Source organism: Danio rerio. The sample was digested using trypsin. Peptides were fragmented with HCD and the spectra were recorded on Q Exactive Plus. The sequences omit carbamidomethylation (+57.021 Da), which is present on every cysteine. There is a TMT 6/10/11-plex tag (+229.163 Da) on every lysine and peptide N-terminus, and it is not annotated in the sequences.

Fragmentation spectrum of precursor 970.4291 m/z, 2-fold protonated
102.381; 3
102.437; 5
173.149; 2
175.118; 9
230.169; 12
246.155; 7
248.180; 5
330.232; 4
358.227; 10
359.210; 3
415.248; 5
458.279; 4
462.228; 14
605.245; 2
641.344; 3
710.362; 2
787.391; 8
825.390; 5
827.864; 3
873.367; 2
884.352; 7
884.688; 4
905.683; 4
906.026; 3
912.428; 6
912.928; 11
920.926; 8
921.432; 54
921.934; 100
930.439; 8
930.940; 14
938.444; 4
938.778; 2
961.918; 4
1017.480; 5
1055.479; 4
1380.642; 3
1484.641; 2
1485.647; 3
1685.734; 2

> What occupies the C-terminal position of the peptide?
Residue: arginine (R).

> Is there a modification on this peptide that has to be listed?
Yes, the peptide carries phosphorylation on S5.

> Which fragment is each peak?
y1 +R 175.12, y2 +A 246.16, y4 +SE 462.23, y7 +PLD 787.39, y9 +TE 1017.48, b1 +Q 358.23, b2 +G 415.25, b4 +PE 641.34, y14-H3PO4 1484.64, b5-H3PO4 710.36, b6-H3PO4 825.39, b8-H3PO4 1055.48, b11-H3PO4 1380.64, a1 330.23, p-H3PO4^2 921.43, p-NH3^2 961.92, tag ion 230.17, p-H3PO4^2+i 921.93, y14-H3PO4+i 1485.65

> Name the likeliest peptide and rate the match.
- QGPES(ph)DTEPLDSEAR - almost certain, 99%

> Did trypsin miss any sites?
Missed sites: 0.